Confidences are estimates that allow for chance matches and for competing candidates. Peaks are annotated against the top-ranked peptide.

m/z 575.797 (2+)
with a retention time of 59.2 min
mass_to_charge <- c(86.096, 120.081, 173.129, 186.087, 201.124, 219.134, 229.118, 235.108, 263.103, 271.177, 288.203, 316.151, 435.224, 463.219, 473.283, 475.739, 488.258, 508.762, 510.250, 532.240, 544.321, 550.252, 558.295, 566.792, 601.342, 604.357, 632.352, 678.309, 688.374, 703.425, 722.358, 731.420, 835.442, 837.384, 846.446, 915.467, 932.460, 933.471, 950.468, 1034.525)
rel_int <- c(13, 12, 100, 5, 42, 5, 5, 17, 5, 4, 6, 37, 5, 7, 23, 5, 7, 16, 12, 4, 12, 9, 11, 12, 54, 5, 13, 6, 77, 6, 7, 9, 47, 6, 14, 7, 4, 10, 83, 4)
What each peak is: y2 +RL (288.203), y4 +GQ (473.283), y5 +A (544.321), y6 +G (601.342), y7 +S (688.374), y8 +F (835.442), y9 +D (950.468), y9^2+ (475.739), b2 +SL (201.124), b3 +D (316.151), b4 +F (463.219), b5 +S (550.252), b7 +GA (678.309), b10^2+ +GQR (510.250), y2-17 (271.177), y9-18 (932.460), b5-18 (532.240), a2 (173.129), a4 (435.224), parent-18^2+ (566.792), int. GQ (186.087), int. LD (229.118), int. FS (235.108), int. DF (263.103), Imm-L/I (86.096), Imm-F (120.081)
Best hit: SLDFSGAGQRL, confident
Mods: none
Explained intensity: 83%
Residues the ladder does not order: S1-L2, G8-Q9

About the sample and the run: In terms of species, the sample is from Homo sapiens. Data were acquired on peptides that had not been treated with a protease. Mass spectrometer: Orbitrap Fusion. Fragmentation method: HCD.